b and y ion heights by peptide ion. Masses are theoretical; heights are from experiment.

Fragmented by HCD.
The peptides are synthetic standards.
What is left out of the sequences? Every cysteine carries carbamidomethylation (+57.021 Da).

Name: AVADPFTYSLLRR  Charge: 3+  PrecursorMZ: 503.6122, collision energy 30
peak(171.113, 0.13) <b2+>
peak(175.119, 0.03) <y1+>
peak(242.150, 0.01) <b3+>
peak(454.769, 0.01) <y7++>
peak(528.303, 0.02) <y8++>
peak(576.830, 1.00) <y9++>
peak(634.343, 0.08) <y10++>
peak(669.862, 0.50) <y11++>
peak(719.396, 0.02) <y12++>

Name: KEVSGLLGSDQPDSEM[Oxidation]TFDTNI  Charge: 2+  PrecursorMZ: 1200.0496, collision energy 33
peak(132.102, 0.03) <y1+>
peak(246.145, 0.30) <y2+>
peak(258.145, 0.29) <b2+>
peak(347.193, 0.16) <y3+>
peak(357.213, 0.47) <b3+>
peak(444.245, 0.11) <b4+>
peak(462.219, 0.05) <y4+>
peak(501.267, 0.12) <b5+>
peak(609.288, 0.04) <y5+>
peak(614.351, 0.77) <b6+>
peak(727.435, 1.00) <b7+>
peak(771.868, 0.04) <b15++>
peak(784.456, 0.28) <b8+>
peak(871.488, 0.20) <b9+>
peak(895.909, 0.03) <b17++>
peak(986.515, 0.54) <b10+>
peak(1114.574, 0.86) <b11+>
peak(1285.525, 0.10) <y11+>
peak(1326.654, 0.15) <b13+>
peak(1542.728, 0.05) <b15+>

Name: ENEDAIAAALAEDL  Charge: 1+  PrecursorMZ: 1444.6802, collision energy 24
peak(559.199, 0.07) <b5+>
peak(631.330, 0.06) <y6+>
peak(672.284, 0.15) <b6+>
peak(702.367, 0.18) <y7+>
peak(743.321, 0.22) <b7+>
peak(773.404, 0.31) <y8+>
peak(814.358, 0.54) <b8+>
peak(885.395, 1.00) <b9+>
peak(886.488, 0.08) <y9+>
peak(998.479, 0.88) <b10+>
peak(1069.516, 0.68) <b11+>
peak(1198.559, 0.38) <b12+>
peak(1313.586, 0.33) <b13+>

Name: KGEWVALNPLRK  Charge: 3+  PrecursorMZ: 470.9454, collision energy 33
peak(147.113, 0.09) <y1+>
peak(186.124, 0.02) <b2+>
peak(257.179, 0.30) <y4++>
peak(300.661, 0.02) <b5++>
peak(303.214, 0.03) <y2+>
peak(314.200, 0.07) <y5++>
peak(315.166, 0.04) <b3+>
peak(336.179, 0.03) <b6++>
peak(370.742, 0.03) <y6++>
peak(406.261, 0.03) <y7++>
peak(416.298, 0.09) <y3+>
peak(455.795, 0.01) <y8++>
peak(501.246, 0.17) <b4+>
peak(513.351, 1.00) <y4+>
peak(548.835, 0.02) <y9++>
peak(600.314, 0.34) <b5+>
peak(613.356, 0.03) <y10++>
peak(627.394, 0.51) <y5+>
peak(641.867, 0.04) <y11++>
peak(671.351, 0.58) <b6+>
peak(740.478, 0.15) <y6+>
peak(784.435, 0.15) <b7+>
peak(811.515, 0.13) <y7+>
peak(898.478, 0.02) <b8+>
peak(910.583, 0.02) <y8+>

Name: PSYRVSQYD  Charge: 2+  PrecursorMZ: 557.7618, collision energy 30
peak(134.045, 0.16) <y1+>
peak(185.092, 0.16) <b2+>
peak(297.108, 0.51) <y2+>
peak(345.682, 0.07) <b6++>
peak(409.711, 0.55) <b7++>
peak(491.243, 0.13) <b8++>
peak(504.257, 0.12) <b4+>
peak(603.325, 0.12) <b5+>
peak(690.357, 0.17) <b6+>
peak(767.368, 0.06) <y6+>
peak(818.416, 1.00) <b7+>
peak(930.432, 0.23) <y7+>
peak(981.479, 0.09) <b8+>
peak(1017.464, 0.43) <y8+>

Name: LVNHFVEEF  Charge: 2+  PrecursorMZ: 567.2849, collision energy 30
peak(166.086, 1.00) <y1+>
peak(213.160, 0.07) <b2+>
peak(295.129, 0.05) <y2+>
peak(306.169, 0.01) <b5++>
peak(327.203, 0.01) <b3+>
peak(420.224, 0.03) <b7++>
peak(424.171, 0.02) <y3+>
peak(464.262, 0.15) <b4+>
peak(611.330, 0.34) <b5+>
peak(710.398, 0.32) <b6+>
peak(839.441, 0.36) <b7+>
peak(921.410, 0.03) <y7+>
peak(968.484, 0.21) <b8+>

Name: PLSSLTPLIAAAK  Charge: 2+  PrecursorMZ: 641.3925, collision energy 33
peak(147.113, 0.06) <y1+>
peak(211.144, 0.64) <b2+>
peak(218.150, 0.09) <y2+>
peak(289.187, 0.09) <y3+>
peak(298.176, 0.27) <b3+>
peak(342.226, 0.01) <y7++>
peak(360.224, 0.23) <y4+>
peak(385.208, 0.11) <b4+>
peak(473.308, 0.11) <y5+>
peak(498.292, 0.05) <b5+>
peak(586.392, 0.02) <y6+>
peak(599.340, 0.11) <b6+>
peak(683.445, 0.67) <y7+>
peak(784.493, 0.46) <y8+>
peak(809.477, 0.06) <b8+>
peak(897.577, 0.18) <y9+>
peak(922.561, 0.02) <b9+>
peak(984.609, 0.26) <y10+>
peak(993.598, 0.01) <b10+>
peak(1071.641, 1.00) <y11+>
peak(1184.725, 0.18) <y12+>

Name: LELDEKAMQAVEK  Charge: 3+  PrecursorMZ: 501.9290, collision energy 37
peak(147.113, 0.86) <y1+>
peak(243.134, 1.00) <b2+>
peak(276.155, 0.49) <y2+>
peak(353.184, 0.05) <y6++>
peak(375.224, 0.24) <y3+>
peak(446.261, 0.42) <y4+>
peak(452.750, 0.17) <y8++>
peak(517.271, 0.15) <y9++>
peak(574.320, 0.22) <y5+>
peak(574.784, 0.18) <y10++>
peak(631.326, 0.21) <y11++>
peak(695.848, 0.08) <y12++>
peak(705.360, 0.46) <y6+>
peak(776.397, 0.94) <y7+>
peak(799.420, 0.06) <b7+>
peak(904.492, 0.28) <y8+>
peak(1033.535, 0.09) <y9+>
peak(1148.562, 0.11) <y10+>

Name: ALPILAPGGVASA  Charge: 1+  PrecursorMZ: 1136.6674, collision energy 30
peak(185.128, 0.02) <b2+>
peak(282.181, 0.15) <b3+>
peak(395.265, 0.37) <b4+>
peak(508.349, 0.15) <b5+>
peak(558.288, 1.00) <y7+>
peak(579.386, 0.17) <b6+>
peak(629.325, 0.17) <y8+>
peak(742.409, 0.02) <y9+>
peak(790.482, 0.02) <b9+>
peak(889.551, 0.02) <b10+>
peak(952.546, 0.04) <y11+>

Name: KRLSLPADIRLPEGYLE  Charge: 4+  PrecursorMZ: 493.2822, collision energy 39
peak(148.060, 0.69) <y1+>
peak(261.145, 0.10) <y2+>
peak(285.203, 0.03) <b2+>
peak(299.705, 0.02) <b5++>
peak(348.232, 0.04) <b6++>
peak(383.750, 0.03) <b7++>
peak(384.240, 0.02) <b10+++>
peak(398.287, 0.02) <b3+>
peak(421.935, 0.02) <b11+++>
peak(441.264, 0.05) <b8++>
peak(454.286, 0.01) <b12+++>
peak(485.319, 0.02) <b4+>
peak(497.300, 0.04) <b13+++>
peak(516.307, 0.01) <b14+++>
peak(575.856, 0.11) <b10++>
peak(598.404, 0.14) <b5+>
peak(632.398, 0.12) <b11++>
peak(680.925, 0.01) <b12++>
peak(745.446, 0.17) <b13++>
peak(773.957, 1.00) <b14++>
peak(855.489, 0.14) <b15++>
peak(881.520, 0.41) <b8+>

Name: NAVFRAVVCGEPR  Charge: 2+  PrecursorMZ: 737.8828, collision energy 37
peak(175.119, 0.27) <y1+>
peak(186.087, 0.22) <b2+>
peak(272.172, 1.00) <y2+>
peak(285.156, 0.18) <b3+>
peak(588.325, 0.06) <b5+>
peak(618.266, 0.09) <y5+>
peak(717.335, 0.12) <y6+>
peak(758.431, 0.05) <b7+>
peak(816.403, 0.08) <y7+>
peak(857.499, 0.07) <b8+>
peak(887.440, 0.20) <y8+>
peak(1074.551, 0.06) <b10+>
peak(1203.594, 0.48) <b11+>

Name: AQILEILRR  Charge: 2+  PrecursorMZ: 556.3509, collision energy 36
peak(175.119, 0.52) <y1+>
peak(200.103, 1.00) <b2+>
peak(279.198, 0.07) <y4++>
peak(313.187, 0.27) <b3+>
peak(331.220, 0.03) <y2+>
peak(343.719, 0.03) <y5++>
peak(400.261, 0.09) <y6++>
peak(426.271, 0.04) <b4+>
peak(444.304, 0.05) <y3+>
peak(456.803, 0.18) <y7++>
peak(469.295, 0.02) <b8++>
peak(520.832, 0.11) <y8++>
peak(555.314, 0.06) <b5+>
peak(557.388, 0.11) <y4+>
peak(686.431, 0.14) <y5+>
peak(799.515, 0.21) <y6+>
peak(912.599, 0.10) <y7+>
peak(937.583, 0.12) <b8+>

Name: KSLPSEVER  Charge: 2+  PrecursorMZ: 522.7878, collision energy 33
peak(175.119, 0.15) <y1+>
peak(216.134, 0.05) <b2+>
peak(329.218, 0.09) <b3+>
peak(358.682, 0.10) <y6++>
peak(403.230, 0.03) <y3+>
peak(415.224, 0.03) <y7++>
peak(619.305, 0.08) <y5+>
peak(716.357, 1.00) <y6+>
peak(829.441, 0.25) <y7+>
peak(916.473, 0.53) <y8+>

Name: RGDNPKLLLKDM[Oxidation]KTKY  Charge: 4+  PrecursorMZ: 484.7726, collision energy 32
peak(182.081, 0.38) <y1+>
peak(270.630, 0.02) <b5++>
peak(310.176, 0.08) <y2+>
peak(329.157, 0.27) <b3+>
peak(334.677, 0.10) <b6++>
peak(343.681, 0.15) <y5++>
peak(391.219, 0.23) <b7++>
peak(401.194, 0.04) <y6++>
peak(411.224, 0.06) <y3+>
peak(417.579, 0.12) <b11+++>
peak(443.200, 1.00) <b4+>
peak(447.761, 0.22) <b8++>
peak(465.242, 0.07) <y7++>
peak(498.630, 0.10) <y12+++>
peak(504.303, 0.08) <b9++>
peak(521.784, 0.11) <y8++>
peak(536.644, 0.05) <y13+++>
peak(539.319, 0.05) <y4+>
peak(540.253, 0.05) <b5+>
peak(542.971, 0.06) <b14+++>
peak(568.351, 0.09) <b10++>
peak(578.326, 0.17) <y9++>
peak(585.670, 0.21) <b15+++>
peak(625.864, 0.15) <b11++>
peak(634.868, 0.32) <y10++>
peak(668.347, 0.14) <b6+>
peak(686.354, 0.05) <y5+>
peak(698.915, 0.05) <y11++>
peak(747.442, 0.02) <y12++>
peak(763.430, 0.03) <b13++>
peak(781.432, 0.05) <b7+>
peak(801.381, 0.07) <y6+>
peak(813.953, 0.02) <b14++>
peak(894.516, 0.03) <b8+>
peak(929.476, 0.04) <y7+>
peak(1007.600, 0.02) <b9+>
peak(1042.560, 0.02) <y8+>